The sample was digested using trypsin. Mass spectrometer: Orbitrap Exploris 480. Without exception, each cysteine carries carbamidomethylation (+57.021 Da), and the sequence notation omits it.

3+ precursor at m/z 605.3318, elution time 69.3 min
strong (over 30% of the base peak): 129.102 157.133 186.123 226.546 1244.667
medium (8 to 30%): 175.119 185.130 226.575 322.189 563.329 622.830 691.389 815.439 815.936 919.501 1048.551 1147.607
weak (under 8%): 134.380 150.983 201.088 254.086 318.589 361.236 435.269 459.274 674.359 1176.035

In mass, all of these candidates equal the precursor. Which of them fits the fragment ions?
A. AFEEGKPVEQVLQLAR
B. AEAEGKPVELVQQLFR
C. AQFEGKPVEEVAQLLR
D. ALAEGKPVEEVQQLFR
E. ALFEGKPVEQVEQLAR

D = ALAEGKPVEEVQQLFR. Matched b and y ion counts: 1 for A, 6 for B, 1 for C, 12 for D and 3 for E.

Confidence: 99%
Peaks accounted for: a2 (157.133), y1 (175.119), b2 (185.130), int GK (186.123), int AE (201.088), y2 (322.189), y3 (435.269), y4 (563.329), y10++ (622.830), y5-NH3 (674.359), y5 (691.389), y14++ (815.439), y14++ M+1 (815.936), y7 (919.501), y8 (1048.551), y9 (1147.607), y10 (1244.667)